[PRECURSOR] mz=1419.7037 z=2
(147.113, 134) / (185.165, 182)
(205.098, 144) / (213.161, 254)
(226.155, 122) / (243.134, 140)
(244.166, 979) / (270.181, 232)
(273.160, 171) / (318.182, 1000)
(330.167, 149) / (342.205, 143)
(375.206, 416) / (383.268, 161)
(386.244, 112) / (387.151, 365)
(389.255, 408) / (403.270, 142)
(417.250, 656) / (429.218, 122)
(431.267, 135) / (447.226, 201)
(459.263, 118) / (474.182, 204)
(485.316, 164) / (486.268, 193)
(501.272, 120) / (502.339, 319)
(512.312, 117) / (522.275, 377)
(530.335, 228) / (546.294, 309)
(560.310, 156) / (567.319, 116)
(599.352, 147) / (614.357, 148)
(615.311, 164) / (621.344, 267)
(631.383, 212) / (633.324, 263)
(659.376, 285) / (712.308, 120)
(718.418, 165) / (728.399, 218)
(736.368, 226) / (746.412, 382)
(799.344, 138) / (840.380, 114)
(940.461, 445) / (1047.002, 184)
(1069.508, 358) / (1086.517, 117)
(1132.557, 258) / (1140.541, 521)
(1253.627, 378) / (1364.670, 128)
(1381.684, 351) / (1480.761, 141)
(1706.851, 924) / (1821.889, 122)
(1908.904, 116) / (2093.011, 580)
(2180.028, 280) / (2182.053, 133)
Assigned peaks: 147.113 = y1; 185.165 = internal IV-28; 205.098 = b2; 213.161 = internal IV; 226.155 = y2-18; 243.134 = internal LE; 244.166 = y2; 270.181 = internal GIV; 318.182 = b3; 330.167 = internal LES; 342.205 = internal VLE; 375.206 = y3; 383.268 = internal GIVL; 387.151 = internal PSSD; 389.255 = a4; 417.250 = b4; 502.339 = a5; 522.275 = y4; 530.335 = b5; 567.319 = internal PEVQL; 621.344 = y5; 631.383 = a6; 659.376 = b6; 718.418 = a7; 728.399 = b7-18; 736.368 = y6; 746.412 = b7; 940.461 = y8; 1047.002 = y19^2+; 1069.508 = y9; 1132.557 = b11; 1140.541 = y10; 1253.627 = y11; 1364.670 = y12-17; 1381.684 = y12; 1480.761 = y13; 1706.851 = y15; 1821.889 = y16; 1908.904 = y17; 2093.011 = y19; 2180.028 = y20
Candidates:
1. FGIVLESPSSDPEVQLAEGFDVFMPK (confidence 99%)
Calculated monoisotopic mass: 2837.3833 Da
Mass error: +3.3 ppm
Bonds covered: 21 of 25
Protein's organism: Homo sapiens

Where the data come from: Derived from Homo sapiens. How were the ions fragmented? By HCD.